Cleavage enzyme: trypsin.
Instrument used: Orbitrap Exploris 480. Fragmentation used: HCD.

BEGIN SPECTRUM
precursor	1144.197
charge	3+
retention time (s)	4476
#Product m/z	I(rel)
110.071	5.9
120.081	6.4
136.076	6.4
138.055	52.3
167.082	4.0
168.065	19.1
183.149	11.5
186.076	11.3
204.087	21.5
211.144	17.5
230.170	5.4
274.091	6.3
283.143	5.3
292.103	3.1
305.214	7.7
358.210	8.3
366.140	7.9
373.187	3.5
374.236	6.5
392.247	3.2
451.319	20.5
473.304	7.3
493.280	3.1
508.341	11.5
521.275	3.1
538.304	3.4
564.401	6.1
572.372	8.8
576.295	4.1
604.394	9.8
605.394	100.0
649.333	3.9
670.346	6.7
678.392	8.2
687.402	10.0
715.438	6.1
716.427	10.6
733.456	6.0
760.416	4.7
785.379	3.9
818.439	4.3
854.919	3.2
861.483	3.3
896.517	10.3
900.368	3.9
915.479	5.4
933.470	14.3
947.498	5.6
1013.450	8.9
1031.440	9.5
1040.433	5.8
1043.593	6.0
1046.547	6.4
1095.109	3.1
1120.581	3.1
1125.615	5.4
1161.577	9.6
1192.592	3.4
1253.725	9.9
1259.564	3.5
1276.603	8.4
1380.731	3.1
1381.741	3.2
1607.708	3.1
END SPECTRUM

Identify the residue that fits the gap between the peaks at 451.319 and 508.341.
Gap 57.022: glycine (G), residue mass 57.021.

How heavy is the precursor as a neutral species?
The expression (m/z − 1.00728) × 3 evaluates to 3429.569 Da.

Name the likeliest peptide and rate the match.
[TMTpro]-S[Phospho]VVDMDLDDTDDGDDNAPLFYQPGK[TMTpro] (90%)

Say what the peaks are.
- 120.081: Imm-F
- 136.076: Imm-Y
- 183.149: int. PL-CO
- 211.144: int. PL
- 283.143: int. NAP
- 305.214: cleaved tag
- 358.210: int. PLF
- 451.319: y(1)
- 473.304: b(2)-H3PO4
- 508.341: y(2)
- 521.275: int. PLFY
- 572.372: b(3)-H3PO4
- 605.394: y(3)
- 649.333: int. PLFYQ
- 670.346: b(3)
- 687.402: b(4)-H3PO4
- 715.438: y(4)-H2O
- 716.427: y(4)-NH3
- 733.456: y(4)
- 785.379: b(4)
- 818.439: b(5)-H3PO4
- 854.919: y(13)-NH3^2+
- 896.517: y(5)
- 933.470: b(6)-H3PO4
- 1013.450: b(6)-H2O
- 1031.440: b(6)
- 1043.593: y(6)
- 1046.547: b(7)-H3PO4
- 1161.577: b(8)-H3PO4
- 1253.725: y(8)
- 1259.564: b(8)
- 1276.603: b(9)-H3PO4
- 1607.708: b(12)-H3PO4

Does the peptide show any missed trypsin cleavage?
Zero missed sites.